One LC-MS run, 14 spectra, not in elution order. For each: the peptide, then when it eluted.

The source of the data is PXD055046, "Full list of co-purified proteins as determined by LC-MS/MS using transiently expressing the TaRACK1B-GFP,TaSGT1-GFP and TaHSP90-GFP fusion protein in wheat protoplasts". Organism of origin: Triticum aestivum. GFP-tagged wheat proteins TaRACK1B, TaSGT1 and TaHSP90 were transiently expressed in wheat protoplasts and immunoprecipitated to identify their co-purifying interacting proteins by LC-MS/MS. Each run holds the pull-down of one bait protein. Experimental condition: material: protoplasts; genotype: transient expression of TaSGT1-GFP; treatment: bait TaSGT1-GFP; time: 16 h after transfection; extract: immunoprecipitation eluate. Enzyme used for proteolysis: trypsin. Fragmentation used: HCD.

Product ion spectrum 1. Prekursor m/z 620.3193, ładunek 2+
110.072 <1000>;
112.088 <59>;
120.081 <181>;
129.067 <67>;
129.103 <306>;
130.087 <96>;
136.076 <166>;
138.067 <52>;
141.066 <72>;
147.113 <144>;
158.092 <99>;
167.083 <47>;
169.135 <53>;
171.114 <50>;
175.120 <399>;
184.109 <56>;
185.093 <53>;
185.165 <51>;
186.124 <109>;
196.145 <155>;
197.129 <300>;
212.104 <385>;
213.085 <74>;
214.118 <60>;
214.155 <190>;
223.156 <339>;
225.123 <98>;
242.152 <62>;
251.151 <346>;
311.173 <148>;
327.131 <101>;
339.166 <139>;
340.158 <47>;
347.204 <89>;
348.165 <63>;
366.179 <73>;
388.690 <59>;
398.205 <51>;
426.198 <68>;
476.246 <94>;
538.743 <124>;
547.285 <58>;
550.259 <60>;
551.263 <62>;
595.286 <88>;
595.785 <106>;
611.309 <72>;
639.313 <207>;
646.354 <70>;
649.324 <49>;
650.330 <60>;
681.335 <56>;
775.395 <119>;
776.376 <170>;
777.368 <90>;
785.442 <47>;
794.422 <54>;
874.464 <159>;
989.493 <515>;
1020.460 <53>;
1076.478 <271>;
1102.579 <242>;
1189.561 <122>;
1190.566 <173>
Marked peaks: 110.072 = imm. H, 989.493 = y9, 175.120 = y1, 251.151 = b2, 223.156 = a2, 1102.579 = y10, 874.464 = y8, 775.395 = y7, 158.092 = y1-NH3, 366.179 = b3, 646.354 = y6, 348.165 = b3-H2O, 112.088 = imm. R-NH3, 547.285 = y5
Assignment: HLDVEVSGLDR - 99%
Elution time: 30.5 minutes

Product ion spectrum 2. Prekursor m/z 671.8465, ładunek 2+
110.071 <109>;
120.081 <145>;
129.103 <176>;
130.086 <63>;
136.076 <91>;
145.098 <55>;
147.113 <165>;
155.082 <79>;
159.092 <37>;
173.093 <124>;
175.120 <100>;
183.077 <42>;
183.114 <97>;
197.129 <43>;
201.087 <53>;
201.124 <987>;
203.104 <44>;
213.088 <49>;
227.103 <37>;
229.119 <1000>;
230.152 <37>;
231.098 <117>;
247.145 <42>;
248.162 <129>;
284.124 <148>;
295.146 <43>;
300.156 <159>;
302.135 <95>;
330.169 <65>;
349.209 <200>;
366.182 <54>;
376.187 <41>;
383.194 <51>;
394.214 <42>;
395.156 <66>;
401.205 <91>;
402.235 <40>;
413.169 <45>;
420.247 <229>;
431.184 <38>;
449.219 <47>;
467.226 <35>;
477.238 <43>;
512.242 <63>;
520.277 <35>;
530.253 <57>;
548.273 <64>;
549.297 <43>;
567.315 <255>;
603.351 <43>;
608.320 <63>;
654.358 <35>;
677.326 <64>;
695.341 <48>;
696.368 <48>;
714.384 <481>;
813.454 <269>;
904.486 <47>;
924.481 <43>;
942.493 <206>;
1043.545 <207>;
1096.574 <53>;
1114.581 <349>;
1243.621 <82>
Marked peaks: 229.119 = b2, 201.124 = a2, 714.384 = y6, 1114.581 = y10, 813.454 = y7, 567.315 = y5, 420.247 = y4, 1043.545 = y9, 942.493 = y8, 349.209 = y3, 129.103 = y1-H2O, 147.113 = y1, 300.156 = b3, 284.124 = internal EAT-H2O, 120.081 = imm. F, 248.162 = y2, 173.093 = internal AT, 231.098 = internal TE, 302.135 = internal EAT, 401.205 = b4, 1243.621 = y11, 155.082 = internal AT-H2O, 330.169 = internal TEV, 130.086 = y1-NH3, 512.242 = b5-H2O, 530.253 = b5, 145.098 = internal AT-CO, 366.182 = internal FFA, 201.087 = internal EA, 1096.574 = y10-H2O, 383.194 = b4-H2O, 213.088 = internal TE-H2O, 696.368 = y6-H2O, 203.104 = internal TT, 295.146 = internal FF, 477.238 = internal TEVF, 924.481 = y8-H2O, 247.145 = internal VF, 394.214 = internal VFF, 183.077 = internal EA-H2O, 376.187 = internal EVF, 402.235 = y4-H2O, 230.152 = y2-H2O
Assignment: VEATEVFFATTK - 99%
Elution time: 45.5 minutes

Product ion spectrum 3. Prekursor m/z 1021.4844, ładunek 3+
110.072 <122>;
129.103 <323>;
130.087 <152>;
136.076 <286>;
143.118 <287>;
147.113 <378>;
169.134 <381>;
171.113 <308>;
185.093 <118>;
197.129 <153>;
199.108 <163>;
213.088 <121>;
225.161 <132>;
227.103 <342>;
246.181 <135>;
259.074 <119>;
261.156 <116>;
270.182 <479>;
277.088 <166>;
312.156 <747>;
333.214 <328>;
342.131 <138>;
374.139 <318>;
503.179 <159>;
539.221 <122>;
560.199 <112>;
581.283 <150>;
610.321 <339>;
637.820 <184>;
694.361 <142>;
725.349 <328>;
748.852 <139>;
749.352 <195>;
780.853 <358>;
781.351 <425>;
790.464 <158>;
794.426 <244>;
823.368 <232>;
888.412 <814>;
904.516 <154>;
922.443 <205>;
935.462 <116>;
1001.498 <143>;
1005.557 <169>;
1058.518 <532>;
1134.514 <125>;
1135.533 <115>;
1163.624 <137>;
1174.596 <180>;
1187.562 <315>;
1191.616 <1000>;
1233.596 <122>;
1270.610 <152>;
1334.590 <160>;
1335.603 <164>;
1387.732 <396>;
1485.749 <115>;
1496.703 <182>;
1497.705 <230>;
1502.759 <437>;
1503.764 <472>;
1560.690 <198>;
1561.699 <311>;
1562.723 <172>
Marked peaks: 1191.616 = b12, 888.412 = y7, 312.156 = internal PVD, 1058.518 = y9, 270.182 = b3, 1503.764 = b15 13C, 1502.759 = b15, 781.351 = y13^2 13C, 1387.732 = b14, 169.134 = internal PV-CO, 147.113 = y1, 780.853 = y13^2, 227.103 = internal EP, 610.321 = y5, 725.349 = y6, 333.214 = y3, 129.103 = y1-H2O, 374.139 = internal PEM(+15.99), 1187.562 = y10, 1561.699 = y13 13C, 171.113 = b2, 143.118 = a2, 136.076 = imm. Y, 1497.705 = y13-CH4SO 13C, 1560.690 = y13, 749.352 = y13-CH4SO^2 13C, 1496.703 = y13-CH4SO, 1174.596 = b12-NH3, 1005.557 = b10, 277.088 = internal EM(+15.99), 1335.603 = y11 13C, 199.108 = internal EP-CO, 1334.590 = y11, 503.179 = internal PEM(+15.99)E, 790.464 = b8, 197.129 = internal PV, 130.087 = y1-NH3, 1001.498 = y8, 748.852 = y13-CH4SO^2, 342.131 = internal DPE, 1163.624 = a12, 246.181 = y2, 110.072 = imm. H, 213.088 = internal DP, 259.074 = internal EM(+15.99)-H2O, 185.093 = internal DP-CO, 1485.749 = b15-NH3
Assignment: GLVVGLNHNTGEPVDPEM(+15.99)EGIYDNYSVK - 99%
Elution time: 47.3 minutes

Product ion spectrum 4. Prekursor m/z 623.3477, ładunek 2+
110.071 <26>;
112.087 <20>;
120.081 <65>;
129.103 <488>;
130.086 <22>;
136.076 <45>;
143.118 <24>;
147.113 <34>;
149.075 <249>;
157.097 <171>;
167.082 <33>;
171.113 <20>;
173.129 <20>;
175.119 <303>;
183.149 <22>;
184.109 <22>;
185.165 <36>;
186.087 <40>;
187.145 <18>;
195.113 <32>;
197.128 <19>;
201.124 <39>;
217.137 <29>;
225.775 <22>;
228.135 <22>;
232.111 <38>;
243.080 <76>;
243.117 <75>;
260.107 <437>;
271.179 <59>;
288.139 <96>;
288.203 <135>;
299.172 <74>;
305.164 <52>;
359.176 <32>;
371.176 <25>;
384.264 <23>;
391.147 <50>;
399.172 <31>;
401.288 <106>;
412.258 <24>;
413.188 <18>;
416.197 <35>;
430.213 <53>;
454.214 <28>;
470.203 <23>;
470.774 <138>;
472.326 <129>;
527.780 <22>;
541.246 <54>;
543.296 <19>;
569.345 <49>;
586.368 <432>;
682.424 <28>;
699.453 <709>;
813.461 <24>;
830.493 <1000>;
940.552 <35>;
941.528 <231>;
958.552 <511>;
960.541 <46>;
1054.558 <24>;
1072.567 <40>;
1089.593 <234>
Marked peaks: 830.493 = y7, 699.453 = y6, 958.552 = y8, 129.103 = a2, 260.107 = internal MQ, 586.368 = y5, 175.119 = y1, 1089.593 = y9, 941.528 = y8-NH3, 157.097 = b2, 288.203 = y2, 472.326 = y4, 401.288 = y3, 288.139 = b3, 299.172 = internal LNA, 271.179 = y2-NH3, 430.213 = internal MLNA, 391.147 = internal MQM, 569.345 = y5-NH3, 1072.567 = y9-NH3, 186.087 = internal NA, 232.111 = internal MQ-CO, 416.197 = b4, 359.176 = internal VMQ, 399.172 = b4-NH3, 682.424 = y6-NH3, 412.258 = internal LNAI, 813.461 = y7-NH3, 384.264 = y3-NH3, 228.135 = internal LN, 112.087 = imm. R-NH3
Assignment: GVMQMLNAIIR - 90%
Elution time: 63.8 minutes

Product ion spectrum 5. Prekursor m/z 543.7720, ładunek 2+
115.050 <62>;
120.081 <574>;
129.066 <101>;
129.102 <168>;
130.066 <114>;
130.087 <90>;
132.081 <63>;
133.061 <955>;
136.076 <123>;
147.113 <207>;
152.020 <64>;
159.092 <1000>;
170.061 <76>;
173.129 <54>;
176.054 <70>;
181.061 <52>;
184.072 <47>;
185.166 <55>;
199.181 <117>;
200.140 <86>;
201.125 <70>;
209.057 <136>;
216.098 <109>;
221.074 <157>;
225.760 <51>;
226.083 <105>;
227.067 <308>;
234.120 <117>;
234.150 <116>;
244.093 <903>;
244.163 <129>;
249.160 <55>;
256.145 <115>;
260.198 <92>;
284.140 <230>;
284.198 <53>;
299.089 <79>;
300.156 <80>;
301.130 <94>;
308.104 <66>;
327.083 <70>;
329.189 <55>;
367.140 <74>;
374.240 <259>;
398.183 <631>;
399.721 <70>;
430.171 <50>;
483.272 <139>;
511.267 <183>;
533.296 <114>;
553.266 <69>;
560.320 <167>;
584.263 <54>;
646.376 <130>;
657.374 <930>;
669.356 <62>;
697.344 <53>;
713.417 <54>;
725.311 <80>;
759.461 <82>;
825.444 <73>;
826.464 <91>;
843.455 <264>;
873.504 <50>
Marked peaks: 159.092 = imm. W, 657.374 = y5, 244.093 = b2, 398.183 = internal PWN, 227.067 = b2-NH3, 843.455 = y6, 374.240 = y3, 284.140 = internal WP, 147.113 = y1, 511.267 = internal PWNI, 129.102 = y1-H2O, 560.320 = y4, 256.145 = internal WP-CO, 216.098 = a2, 226.083 = b2-H2O, 301.130 = internal WN, 260.198 = y2, 130.087 = y1-NH3, 329.189 = y5^2, 584.263 = internal WPWN, 430.171 = b3
Assignment: DQWPWNIK - 99%
Elution time: 51.6 minutes

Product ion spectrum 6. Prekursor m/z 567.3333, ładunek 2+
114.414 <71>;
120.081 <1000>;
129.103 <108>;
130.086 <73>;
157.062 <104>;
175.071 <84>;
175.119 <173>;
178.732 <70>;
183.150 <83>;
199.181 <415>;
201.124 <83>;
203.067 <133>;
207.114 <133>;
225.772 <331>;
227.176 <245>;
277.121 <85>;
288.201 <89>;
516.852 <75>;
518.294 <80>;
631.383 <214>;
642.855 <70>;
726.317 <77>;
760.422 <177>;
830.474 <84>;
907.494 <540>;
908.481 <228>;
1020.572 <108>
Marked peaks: 120.081 = imm. F, 907.494 = y7, 199.181 = a2, 227.176 = b2, 631.383 = y5, 760.422 = y6, 175.119 = y1, 1020.572 = y8, 288.201 = y2, 277.121 = internal FE, 518.294 = y4
Assignment: LLFELTELR - 99%
Elution time: 58.1 minutes

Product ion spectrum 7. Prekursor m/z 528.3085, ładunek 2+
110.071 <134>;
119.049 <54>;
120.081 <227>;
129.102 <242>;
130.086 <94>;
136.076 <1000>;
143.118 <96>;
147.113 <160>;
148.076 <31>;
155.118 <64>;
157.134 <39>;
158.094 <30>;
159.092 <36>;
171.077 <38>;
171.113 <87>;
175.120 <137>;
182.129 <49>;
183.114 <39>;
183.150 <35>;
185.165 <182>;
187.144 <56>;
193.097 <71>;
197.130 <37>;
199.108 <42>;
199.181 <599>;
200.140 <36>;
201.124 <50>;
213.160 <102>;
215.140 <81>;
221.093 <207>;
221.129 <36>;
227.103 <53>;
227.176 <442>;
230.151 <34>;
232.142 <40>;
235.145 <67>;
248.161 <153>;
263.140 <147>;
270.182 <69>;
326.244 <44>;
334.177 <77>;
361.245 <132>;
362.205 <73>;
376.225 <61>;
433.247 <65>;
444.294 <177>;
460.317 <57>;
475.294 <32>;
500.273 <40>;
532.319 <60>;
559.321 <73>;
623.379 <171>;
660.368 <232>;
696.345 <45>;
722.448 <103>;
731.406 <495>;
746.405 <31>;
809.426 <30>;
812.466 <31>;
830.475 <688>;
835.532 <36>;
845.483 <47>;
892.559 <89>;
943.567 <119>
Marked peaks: 136.076 = imm. Y, 129.102 = y1-H2O, 221.093 = b2, 623.379 = y5, 147.113 = y1, 248.161 = y2, 361.245 = y3, 722.448 = y6, 130.086 = y1-NH3, 892.559 = y8, 334.177 = b3, 193.097 = a2, 270.182 = internal GLV, 433.247 = b4, 376.225 = internal LVY, 460.317 = y4, 835.532 = y7, 230.151 = y2-H2O, 475.294 = internal LVYV
Assignment: YGLVYVITK - 99%
Elution time: 43.9 minutes

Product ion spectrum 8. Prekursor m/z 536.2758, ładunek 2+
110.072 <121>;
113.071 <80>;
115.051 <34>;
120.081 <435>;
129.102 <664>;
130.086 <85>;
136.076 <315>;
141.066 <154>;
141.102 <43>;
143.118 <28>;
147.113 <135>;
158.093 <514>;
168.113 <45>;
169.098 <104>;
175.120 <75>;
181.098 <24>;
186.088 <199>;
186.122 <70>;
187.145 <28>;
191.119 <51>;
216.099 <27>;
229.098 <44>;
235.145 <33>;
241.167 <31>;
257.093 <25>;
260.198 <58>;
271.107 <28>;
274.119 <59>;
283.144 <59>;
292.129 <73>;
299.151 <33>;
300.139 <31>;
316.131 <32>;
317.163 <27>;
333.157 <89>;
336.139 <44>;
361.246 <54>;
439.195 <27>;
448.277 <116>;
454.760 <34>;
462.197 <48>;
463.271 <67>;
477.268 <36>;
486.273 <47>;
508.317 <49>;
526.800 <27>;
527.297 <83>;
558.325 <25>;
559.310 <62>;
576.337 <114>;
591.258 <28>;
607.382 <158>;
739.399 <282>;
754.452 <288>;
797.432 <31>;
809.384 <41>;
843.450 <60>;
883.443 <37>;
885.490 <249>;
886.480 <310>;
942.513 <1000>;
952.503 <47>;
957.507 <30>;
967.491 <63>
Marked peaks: 129.102 = y1-H2O, 158.093 = a2, 120.081 = imm. F, 136.076 = imm. Y, 739.399 = y6, 186.088 = b2, 147.113 = y1, 448.277 = y4, 576.337 = y5, 333.157 = b3, 130.086 = y1-NH3, 559.310 = y5-NH3, 260.198 = y2, 361.246 = y3, 316.131 = b3-NH3, 957.507 = y8, 439.195 = internal FYQ, 558.325 = y5-H2O
Assignment: NAFYQSTIK - 99%
Elution time: 26.1 minutes

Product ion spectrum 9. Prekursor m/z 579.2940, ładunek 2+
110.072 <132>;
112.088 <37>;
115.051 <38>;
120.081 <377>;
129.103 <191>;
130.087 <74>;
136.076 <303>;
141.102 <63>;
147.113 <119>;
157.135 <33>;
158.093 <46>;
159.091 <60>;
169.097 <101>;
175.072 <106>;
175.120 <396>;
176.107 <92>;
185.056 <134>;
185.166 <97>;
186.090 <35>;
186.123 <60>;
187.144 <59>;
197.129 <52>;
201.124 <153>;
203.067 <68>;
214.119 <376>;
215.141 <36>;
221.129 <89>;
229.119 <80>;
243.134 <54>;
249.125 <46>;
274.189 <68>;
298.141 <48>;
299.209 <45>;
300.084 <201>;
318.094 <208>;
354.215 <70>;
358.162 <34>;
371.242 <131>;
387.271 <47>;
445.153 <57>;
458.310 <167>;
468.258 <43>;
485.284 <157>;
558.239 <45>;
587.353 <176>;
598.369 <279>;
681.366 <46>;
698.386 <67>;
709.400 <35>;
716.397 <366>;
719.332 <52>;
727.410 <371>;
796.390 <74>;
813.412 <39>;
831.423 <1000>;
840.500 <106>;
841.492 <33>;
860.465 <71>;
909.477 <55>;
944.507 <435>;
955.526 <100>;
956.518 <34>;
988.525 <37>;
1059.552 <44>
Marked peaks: 175.120 = y1, 727.410 = y6, 598.369 = y5, 318.094 = b3, 300.084 = b3-H2O, 485.284 = y4, 185.056 = b2-H2O, 371.242 = y3, 175.072 = a2, 840.500 = y7, 955.526 = y8, 354.215 = y3-NH3, 274.189 = y2, 203.067 = b2, 158.093 = y1-NH3, 468.258 = y4-NH3, 112.088 = imm. R-NH3, 709.400 = y6-H2O, 358.162 = internal DLE
Assignment: DSDLEINPVR - 99%
Further peaks fit a co-eluting peptide: GGVIDEEALVR (2+, m/z 579.31): 115.051 = b2, 214.119 = b3, 387.271 = y3, 458.310 = y4, 587.353 = y5, 716.397 = y6, 831.423 = y7, 944.507 = y8
Elution time: 37.7 minutes

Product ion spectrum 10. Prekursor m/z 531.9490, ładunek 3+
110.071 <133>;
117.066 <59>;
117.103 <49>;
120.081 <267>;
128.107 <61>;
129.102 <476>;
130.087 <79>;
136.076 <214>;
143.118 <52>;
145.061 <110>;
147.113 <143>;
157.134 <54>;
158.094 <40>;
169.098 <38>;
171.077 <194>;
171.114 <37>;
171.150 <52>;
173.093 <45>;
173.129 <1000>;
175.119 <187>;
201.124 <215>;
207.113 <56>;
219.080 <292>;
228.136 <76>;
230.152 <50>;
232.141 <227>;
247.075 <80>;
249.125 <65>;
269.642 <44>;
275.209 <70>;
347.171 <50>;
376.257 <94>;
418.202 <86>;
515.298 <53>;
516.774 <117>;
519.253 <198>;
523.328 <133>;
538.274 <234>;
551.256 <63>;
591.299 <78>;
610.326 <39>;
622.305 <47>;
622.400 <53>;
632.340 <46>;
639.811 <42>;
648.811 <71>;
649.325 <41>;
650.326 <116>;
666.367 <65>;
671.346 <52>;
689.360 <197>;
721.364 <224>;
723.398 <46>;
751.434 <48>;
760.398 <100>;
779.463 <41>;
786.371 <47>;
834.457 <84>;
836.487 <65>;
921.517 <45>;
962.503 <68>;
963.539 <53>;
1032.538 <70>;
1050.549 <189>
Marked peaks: 232.141 = y2, 721.364 = b8, 519.253 = y5, 689.360 = y7, 175.119 = y1, 110.071 = imm. H, 650.326 = b7, 760.398 = y8, 418.202 = y4, 834.457 = b9, 228.136 = internal AGV, 962.503 = b11, 551.256 = b6, 143.118 = a2, 671.346 = y7-H2O, 347.171 = y3, 632.340 = y6, 158.094 = y1-NH3, 171.114 = b2
Assignment: VADHAGVALAGLTADGR - 99%
Elution time: 33.6 minutes

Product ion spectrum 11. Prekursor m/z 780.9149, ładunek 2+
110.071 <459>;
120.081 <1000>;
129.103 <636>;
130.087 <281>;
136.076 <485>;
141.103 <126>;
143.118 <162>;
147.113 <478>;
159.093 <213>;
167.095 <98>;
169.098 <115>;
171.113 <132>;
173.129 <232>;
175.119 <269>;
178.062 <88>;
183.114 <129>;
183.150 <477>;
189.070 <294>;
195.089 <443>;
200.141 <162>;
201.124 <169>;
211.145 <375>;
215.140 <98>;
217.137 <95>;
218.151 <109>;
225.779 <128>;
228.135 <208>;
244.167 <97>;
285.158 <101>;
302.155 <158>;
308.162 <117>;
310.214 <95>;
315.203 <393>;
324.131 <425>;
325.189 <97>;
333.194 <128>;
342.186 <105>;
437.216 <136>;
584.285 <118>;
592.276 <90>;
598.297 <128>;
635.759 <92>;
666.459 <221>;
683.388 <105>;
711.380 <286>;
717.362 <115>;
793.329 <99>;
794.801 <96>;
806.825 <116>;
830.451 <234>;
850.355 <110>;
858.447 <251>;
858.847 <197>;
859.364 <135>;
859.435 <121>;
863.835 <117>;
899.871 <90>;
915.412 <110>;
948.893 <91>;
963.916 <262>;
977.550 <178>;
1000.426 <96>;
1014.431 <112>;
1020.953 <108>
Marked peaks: 120.081 = imm. F, 129.103 = y1-H2O, 136.076 = imm. Y, 147.113 = y1, 110.071 = imm. H, 195.089 = b2, 324.131 = b3, 130.087 = y1-NH3, 159.093 = imm. W, 977.550 = y8, 437.216 = b4, 333.194 = y2, 584.285 = b5, 167.095 = a2
Assignment: GHELFPTVYALWK - 99%
Elution time: 54.9 minutes

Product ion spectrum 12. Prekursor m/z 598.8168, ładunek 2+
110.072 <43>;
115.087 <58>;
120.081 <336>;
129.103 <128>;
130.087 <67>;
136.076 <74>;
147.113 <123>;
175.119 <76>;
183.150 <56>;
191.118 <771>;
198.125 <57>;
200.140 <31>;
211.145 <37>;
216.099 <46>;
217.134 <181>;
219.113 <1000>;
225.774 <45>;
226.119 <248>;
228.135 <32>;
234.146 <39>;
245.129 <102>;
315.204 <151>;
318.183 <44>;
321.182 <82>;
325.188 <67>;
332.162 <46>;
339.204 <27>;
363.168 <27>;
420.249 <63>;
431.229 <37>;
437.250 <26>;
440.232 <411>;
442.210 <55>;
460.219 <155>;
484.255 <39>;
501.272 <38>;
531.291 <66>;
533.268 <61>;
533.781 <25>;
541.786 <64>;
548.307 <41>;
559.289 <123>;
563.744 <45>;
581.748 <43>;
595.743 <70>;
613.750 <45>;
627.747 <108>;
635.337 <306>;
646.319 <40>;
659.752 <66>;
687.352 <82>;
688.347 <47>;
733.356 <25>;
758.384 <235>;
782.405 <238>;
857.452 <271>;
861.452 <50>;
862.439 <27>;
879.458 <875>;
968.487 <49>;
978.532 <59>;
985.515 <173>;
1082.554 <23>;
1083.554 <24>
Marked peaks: 219.113 = b2, 879.458 = y8, 191.118 = a2, 440.232 = y8^2, 120.081 = imm. F, 635.337 = y6, 782.405 = y7, 217.134 = internal PF-CO, 460.219 = internal PFSQ, 129.103 = y1-H2O, 147.113 = y1, 559.289 = internal PFSQV, 245.129 = internal PF, 321.182 = y3, 130.087 = y1-NH3, 420.249 = y4, 978.532 = y9, 861.452 = y8-H2O, 332.162 = internal PFS, 216.099 = internal SQ, 318.183 = b3, 548.307 = y5, 646.319 = internal PFSQVS, 234.146 = y2, 431.229 = y8-H2O^2, 228.135 = internal QV, 200.140 = internal QV-CO, 862.439 = y8-NH3, 363.168 = internal FSQ
Assignment: AFVPFSQVSSK - 99%
Further peaks fit a co-eluting peptide: LPQVASYVYR (2+, m/z 598.33): 175.119 = y1, 211.145 = b2, 339.204 = b3, 437.250 = y3, 687.352 = y5, 758.384 = y6, 857.452 = y7, 985.515 = y8
Elution time: 39.6 minutes

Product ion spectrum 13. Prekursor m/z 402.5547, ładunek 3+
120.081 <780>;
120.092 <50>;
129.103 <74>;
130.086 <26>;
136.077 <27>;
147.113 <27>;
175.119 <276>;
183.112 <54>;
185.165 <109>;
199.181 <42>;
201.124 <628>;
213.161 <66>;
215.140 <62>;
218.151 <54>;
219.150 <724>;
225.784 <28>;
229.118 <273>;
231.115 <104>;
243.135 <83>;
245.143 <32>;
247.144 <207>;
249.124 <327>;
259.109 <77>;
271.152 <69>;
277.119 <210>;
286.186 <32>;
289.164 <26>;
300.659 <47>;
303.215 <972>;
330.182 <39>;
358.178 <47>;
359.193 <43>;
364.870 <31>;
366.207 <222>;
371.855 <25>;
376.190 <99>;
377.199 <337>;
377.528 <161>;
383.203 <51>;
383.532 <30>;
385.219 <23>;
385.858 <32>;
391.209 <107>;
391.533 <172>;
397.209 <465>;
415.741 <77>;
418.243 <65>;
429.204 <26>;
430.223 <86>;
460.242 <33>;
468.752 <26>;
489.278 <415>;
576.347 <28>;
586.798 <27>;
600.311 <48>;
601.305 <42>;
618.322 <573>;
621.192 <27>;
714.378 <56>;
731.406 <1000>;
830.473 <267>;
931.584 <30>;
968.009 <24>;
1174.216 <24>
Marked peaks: 731.406 = y6, 303.215 = y2, 120.081 = imm. F, 219.150 = internal FV-CO, 201.124 = a2, 618.322 = y5, 489.278 = y4, 249.124 = internal EF-CO, 175.119 = y1, 229.118 = b2, 830.473 = y7, 366.207 = y6^2, 277.119 = internal EF, 247.144 = internal FV, 185.165 = internal VL-CO, 376.190 = b3, 243.135 = internal LE, 259.109 = internal EF-H2O, 415.741 = y7^2, 213.161 = internal VL, 418.243 = y3, 215.140 = internal LE-CO, 714.378 = y6-NH3, 600.311 = y5-H2O, 358.178 = b3-H2O, 300.659 = y5-H2O^2, 245.143 = y4^2, 286.186 = y2-NH3
Assignment: VEFVLEADKR - 99%
Elution time: 29.5 minutes

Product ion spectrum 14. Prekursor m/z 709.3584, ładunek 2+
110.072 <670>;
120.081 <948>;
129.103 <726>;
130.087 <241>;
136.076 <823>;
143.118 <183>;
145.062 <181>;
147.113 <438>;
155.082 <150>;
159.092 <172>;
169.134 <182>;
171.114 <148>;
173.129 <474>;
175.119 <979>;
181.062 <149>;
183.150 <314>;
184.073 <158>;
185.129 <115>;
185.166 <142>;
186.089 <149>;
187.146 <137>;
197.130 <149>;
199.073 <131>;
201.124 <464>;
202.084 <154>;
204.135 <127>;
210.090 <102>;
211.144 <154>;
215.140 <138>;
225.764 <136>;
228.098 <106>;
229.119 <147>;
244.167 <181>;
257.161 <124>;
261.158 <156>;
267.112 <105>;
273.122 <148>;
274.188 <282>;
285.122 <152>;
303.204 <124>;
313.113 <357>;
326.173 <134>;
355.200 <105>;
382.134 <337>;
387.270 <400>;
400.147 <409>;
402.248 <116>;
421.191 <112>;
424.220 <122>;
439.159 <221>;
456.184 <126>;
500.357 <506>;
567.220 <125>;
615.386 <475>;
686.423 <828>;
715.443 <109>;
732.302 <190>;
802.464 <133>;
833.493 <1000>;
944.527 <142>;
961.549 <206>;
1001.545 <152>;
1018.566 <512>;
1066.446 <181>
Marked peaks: 833.493 = y7, 175.119 = y1, 120.081 = imm. F, 686.423 = y6, 1018.566 = y9, 500.357 = y4, 615.386 = y5, 201.124 = internal DI-CO, 400.147 = b5, 387.270 = y3, 313.113 = b4, 382.134 = b5-H2O, 274.188 = y2, 439.159 = b6-H2O, 961.549 = y8, 732.302 = b8, 145.062 = internal SG, 184.073 = internal SGG-H2O, 202.084 = internal SGG, 1001.545 = y9-NH3, 285.122 = a4, 186.089 = internal GQ, 181.062 = b2-H2O, 273.122 = internal SGQ, 229.119 = internal DI, 944.527 = y8-NH3, 199.073 = b2, 567.220 = b7-H2O, 257.161 = y2-NH3, 228.098 = a3
Assignment: (-17.03)-QSGGSGQFADIIVR - 99%
Elution time: 55.5 minutes